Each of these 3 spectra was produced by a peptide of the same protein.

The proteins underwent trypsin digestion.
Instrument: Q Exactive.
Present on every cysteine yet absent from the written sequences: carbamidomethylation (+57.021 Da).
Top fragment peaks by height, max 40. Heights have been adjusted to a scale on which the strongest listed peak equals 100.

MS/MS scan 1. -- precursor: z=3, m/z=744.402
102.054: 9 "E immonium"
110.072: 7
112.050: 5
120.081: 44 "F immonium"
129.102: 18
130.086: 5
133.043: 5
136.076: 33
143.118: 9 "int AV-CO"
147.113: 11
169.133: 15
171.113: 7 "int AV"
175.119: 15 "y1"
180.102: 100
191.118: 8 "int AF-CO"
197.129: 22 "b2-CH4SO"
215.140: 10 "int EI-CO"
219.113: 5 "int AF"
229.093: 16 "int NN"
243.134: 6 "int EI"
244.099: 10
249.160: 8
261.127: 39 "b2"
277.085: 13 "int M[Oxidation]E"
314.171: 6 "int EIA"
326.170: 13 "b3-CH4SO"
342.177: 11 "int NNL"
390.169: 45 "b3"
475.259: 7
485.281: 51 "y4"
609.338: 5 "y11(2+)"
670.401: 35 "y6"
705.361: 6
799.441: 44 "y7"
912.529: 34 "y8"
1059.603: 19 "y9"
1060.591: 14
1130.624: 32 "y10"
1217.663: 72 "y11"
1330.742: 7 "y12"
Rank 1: LM[Oxidation]EIAVNNLSAFIEGKPVNR
Confidence: 99%

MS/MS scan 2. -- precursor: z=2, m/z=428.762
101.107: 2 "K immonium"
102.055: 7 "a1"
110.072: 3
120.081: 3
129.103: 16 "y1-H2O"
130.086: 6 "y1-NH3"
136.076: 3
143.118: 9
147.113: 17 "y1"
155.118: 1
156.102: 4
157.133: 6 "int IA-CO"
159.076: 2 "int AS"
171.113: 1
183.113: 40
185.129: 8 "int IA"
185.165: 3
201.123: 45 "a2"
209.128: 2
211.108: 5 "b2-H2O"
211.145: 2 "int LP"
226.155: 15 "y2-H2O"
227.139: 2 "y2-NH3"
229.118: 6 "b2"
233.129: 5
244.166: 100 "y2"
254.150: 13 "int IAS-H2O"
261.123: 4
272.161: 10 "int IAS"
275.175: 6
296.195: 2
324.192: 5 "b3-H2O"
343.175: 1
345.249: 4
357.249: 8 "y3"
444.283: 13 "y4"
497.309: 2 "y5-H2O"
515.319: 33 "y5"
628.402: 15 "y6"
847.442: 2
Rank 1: EVIASLPK
Confidence: 99%

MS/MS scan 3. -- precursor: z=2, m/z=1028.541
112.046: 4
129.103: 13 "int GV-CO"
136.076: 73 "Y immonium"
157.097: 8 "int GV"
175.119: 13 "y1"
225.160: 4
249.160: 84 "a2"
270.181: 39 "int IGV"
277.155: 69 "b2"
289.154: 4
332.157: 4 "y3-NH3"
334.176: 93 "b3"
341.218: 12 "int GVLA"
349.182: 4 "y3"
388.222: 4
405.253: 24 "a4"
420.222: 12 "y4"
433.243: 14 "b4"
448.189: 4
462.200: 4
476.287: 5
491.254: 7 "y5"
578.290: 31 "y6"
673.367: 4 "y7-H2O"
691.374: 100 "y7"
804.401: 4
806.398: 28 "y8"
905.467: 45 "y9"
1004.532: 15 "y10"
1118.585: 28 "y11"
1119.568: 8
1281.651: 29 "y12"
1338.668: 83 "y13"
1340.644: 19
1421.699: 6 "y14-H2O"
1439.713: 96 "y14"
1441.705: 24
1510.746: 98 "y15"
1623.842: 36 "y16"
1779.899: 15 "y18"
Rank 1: YIGVLATGYNVVDISAASSR
Confidence: 99%

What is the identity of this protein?
Glycerate dehydrogenase (hprA, S5ZVB5, Treponema pedis).

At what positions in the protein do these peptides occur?
EVIASLPK (62-69), YIGVLATGYNVVDISAASSR (72-91), LMEIAVNNLSAFIEGKPVNR (301-320).

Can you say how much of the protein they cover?
15% (48 of 325 residues).